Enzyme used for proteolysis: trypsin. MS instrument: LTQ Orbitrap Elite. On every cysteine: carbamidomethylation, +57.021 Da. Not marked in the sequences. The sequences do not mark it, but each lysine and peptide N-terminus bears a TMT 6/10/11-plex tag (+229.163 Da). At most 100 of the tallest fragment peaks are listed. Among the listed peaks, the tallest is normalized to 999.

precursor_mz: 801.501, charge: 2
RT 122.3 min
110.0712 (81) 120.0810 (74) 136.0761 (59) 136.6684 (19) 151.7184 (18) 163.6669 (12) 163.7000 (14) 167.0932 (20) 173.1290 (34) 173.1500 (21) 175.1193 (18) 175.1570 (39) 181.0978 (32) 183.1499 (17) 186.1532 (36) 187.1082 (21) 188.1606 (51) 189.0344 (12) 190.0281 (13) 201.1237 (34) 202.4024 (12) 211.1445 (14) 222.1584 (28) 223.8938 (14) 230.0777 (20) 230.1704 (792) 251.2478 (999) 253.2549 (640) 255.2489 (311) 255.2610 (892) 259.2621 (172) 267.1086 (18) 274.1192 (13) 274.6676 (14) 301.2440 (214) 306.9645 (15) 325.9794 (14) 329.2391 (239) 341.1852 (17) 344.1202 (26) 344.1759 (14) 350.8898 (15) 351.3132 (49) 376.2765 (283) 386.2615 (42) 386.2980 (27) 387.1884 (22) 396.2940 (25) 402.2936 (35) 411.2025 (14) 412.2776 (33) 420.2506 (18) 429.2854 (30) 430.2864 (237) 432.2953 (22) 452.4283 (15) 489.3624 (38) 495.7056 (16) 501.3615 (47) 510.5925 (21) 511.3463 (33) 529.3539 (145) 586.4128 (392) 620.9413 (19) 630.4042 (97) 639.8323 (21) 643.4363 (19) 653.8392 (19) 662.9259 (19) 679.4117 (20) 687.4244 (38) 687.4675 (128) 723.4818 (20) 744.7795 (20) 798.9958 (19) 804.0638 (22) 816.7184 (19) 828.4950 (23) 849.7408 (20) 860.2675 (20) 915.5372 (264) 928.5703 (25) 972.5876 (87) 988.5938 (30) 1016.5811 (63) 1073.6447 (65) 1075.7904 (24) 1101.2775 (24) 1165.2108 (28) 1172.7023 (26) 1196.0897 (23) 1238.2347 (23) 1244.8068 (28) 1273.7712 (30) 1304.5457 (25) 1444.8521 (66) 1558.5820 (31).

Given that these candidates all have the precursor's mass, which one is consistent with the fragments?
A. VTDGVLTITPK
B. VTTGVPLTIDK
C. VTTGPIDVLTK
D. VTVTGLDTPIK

D fits best. Tally of matched b and y ions: 8 for A, 6 for B, 5 for C and 15 for D.

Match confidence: 99%
Ions assigned: {"y1": 376.2765, "y2": 489.3624, "y3": 586.4128, "y4": 687.4675, "y7": 972.5876, "y8": 1073.6447, "y9": 1172.7023, "y10": 1273.7712, "b1": 329.2391, "b2": 430.2864, "b3": 529.3539, "b4": 630.4042, "b5": 687.4244, "b7": 915.5372, "b8": 1016.5811, "b2-H2O": 412.2776, "b3-H2O": 511.3463, "a1": 301.2440, "a2": 402.2936, "a3": 501.3615, "a8": 988.5938, "TGLD internal": 387.1884, "whole tag": 230.1704}